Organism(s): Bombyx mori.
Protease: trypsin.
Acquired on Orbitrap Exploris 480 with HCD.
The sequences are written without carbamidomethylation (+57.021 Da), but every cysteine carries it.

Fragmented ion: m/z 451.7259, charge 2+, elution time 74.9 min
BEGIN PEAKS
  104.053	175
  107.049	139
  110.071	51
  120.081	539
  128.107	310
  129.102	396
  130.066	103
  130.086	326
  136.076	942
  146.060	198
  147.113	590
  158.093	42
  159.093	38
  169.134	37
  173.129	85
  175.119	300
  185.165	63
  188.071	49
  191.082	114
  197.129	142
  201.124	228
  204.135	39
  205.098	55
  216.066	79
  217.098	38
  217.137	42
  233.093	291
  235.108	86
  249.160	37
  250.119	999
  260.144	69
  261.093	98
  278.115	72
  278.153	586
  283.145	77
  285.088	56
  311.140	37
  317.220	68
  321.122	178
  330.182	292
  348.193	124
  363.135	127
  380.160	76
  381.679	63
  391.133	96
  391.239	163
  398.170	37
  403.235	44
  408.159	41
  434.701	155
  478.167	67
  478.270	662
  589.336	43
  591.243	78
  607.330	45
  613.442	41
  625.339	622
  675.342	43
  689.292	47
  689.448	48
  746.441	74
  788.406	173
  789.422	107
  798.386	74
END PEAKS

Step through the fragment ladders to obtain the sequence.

Given a precursor m/z of 451.7259 and a charge of 2+, the neutral mass equals 901.437 Da.

Beginning at water plus a proton (19.018), read the y ions from the C-terminus:
y1 147.113: +128.095 = K
y2 278.153: +131.040 = M
y3 391.239: +113.086 = L/I
y4 478.270: +87.031 = S
y5 625.339: +147.069 = F
y6 788.406: +163.067 = Y
Subtracting the last y ion from MH+: 114.04 = N

So the match is NYFSLMK, and its mass works out to 901.437 Da. The ladders do not distinguish L from I.

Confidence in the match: 99%
Fragment annotation:
| m/z | ion |
|---|---|
| 104.053 | imm(M) |
| 120.081 | imm(F) |
| 129.102 | y1-H2O |
| 130.086 | y1-NH3 |
| 136.076 | imm(Y) |
| 147.113 | y1 |
| 173.129 | internal SL-CO |
| 201.124 | internal SL |
| 217.098 | internal FS-H2O |
| 235.108 | internal FS |
| 250.119 | a2 |
| 260.144 | y2-H2O |
| 278.115 | b2 |
| 278.153 | y2 |
| 283.145 | internal YF-CO |
| 311.140 | internal YF |
| 330.182 | internal FSL-H2O |
| 348.193 | internal FSL |
| 380.160 | internal YFS-H2O |
| 391.239 | y3 |
| 398.170 | internal YFS |
| 408.159 | b3-NH3 |
| 478.270 | y4 |
| 607.330 | y5-H2O |
| 625.339 | y5 |
| 788.406 | y6 |